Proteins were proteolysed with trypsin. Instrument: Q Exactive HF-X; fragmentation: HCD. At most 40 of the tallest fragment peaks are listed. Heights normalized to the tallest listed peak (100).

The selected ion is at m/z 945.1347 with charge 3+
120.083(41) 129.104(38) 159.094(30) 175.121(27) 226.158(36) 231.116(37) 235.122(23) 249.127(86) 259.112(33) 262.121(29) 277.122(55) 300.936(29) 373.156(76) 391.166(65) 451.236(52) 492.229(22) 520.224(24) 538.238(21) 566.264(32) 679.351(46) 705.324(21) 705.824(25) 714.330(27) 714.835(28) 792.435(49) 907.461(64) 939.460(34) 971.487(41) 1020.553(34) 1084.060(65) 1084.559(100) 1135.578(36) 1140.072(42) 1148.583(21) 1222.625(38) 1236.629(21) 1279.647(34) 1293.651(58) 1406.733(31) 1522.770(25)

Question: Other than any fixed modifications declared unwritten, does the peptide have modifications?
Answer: None.

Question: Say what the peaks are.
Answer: 120.083 imm. F; 159.094 imm. W; 175.121 y(1); 226.158 internal-PK; 235.122 internal-PH; 249.127 a(2); 259.112 b(2)-H2O; 262.121 internal-FN; 277.122 b(2); 373.156 b(3)-H2O; 391.166 b(3); 451.236 y(3); 520.224 b(4)-H2O; 538.238 b(4); 566.264 y(4); 679.351 y(5); 705.324 b(11)-H2O^2; 705.824 b(11)-NH3^2; 714.330 b(11)^2; 714.835 b(11)^2 13C; 792.435 y(6); 907.461 y(7); 939.460 precursor-NH3^3; 971.487 y(16)^2; 1020.553 y(8); 1084.060 y(18)^2; 1084.559 y(18)^2 13C; 1135.578 y(9); 1140.072 y(19)-NH3^2; 1148.583 y(19)^2; 1236.629 y(10); 1293.651 y(11); 1406.733 y(12)

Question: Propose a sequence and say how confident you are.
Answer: EFNFEPKPHWDLGTDLDILDFER (99%)

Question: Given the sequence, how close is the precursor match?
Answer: The m/z should be 945.1204 in theory, so the error is +15.1 ppm.